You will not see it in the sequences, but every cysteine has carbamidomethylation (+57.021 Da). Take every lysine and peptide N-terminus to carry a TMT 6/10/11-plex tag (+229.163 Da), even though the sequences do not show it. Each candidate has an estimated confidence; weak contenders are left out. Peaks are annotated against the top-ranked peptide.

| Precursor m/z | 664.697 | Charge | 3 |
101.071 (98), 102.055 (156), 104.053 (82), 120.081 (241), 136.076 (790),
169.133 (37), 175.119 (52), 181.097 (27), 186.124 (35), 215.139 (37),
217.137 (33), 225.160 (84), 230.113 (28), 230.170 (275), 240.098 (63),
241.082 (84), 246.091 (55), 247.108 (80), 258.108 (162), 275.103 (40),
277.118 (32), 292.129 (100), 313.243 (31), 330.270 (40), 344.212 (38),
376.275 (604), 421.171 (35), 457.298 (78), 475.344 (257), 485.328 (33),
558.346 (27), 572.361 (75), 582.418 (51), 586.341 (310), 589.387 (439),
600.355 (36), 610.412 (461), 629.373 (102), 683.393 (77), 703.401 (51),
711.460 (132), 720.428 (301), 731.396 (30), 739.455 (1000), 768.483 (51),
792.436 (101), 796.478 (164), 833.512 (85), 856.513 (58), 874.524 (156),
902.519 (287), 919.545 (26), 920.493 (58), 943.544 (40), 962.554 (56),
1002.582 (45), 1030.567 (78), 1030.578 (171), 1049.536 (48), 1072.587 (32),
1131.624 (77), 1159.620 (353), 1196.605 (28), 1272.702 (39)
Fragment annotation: y1 at 175.12, y5 at 629.37, y6 at 792.44, y7 at 920.49, y8 at 1049.54, y9 at 1196.61, b1 at 344.21, b2 at 457.30, b3 at 586.34, b4 at 683.39, b5 at 796.48, b6 at 943.54, b7 at 1072.59, a3 at 558.35, a5 at 768.48, int(EQY) at 421.17, immonium Q at 101.07, immonium E at 102.06, immonium F at 120.08, immonium Y at 136.08, intact tag at 230.17
Sequence: NLEPLFEQYINNLR
Confidence in the match: 99%
Intensity explained: 32% | Bonds covered: 10 of 13 | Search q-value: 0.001 | Precursor neutral mass: 1991.069 Da

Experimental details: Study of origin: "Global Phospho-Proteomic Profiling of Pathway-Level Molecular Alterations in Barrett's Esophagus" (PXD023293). The sample is from Homo sapiens. The peptides result from digestion with trypsin. The data come from Q Exactive HF-X. Note that fragments of known charge are reported as if singly charged.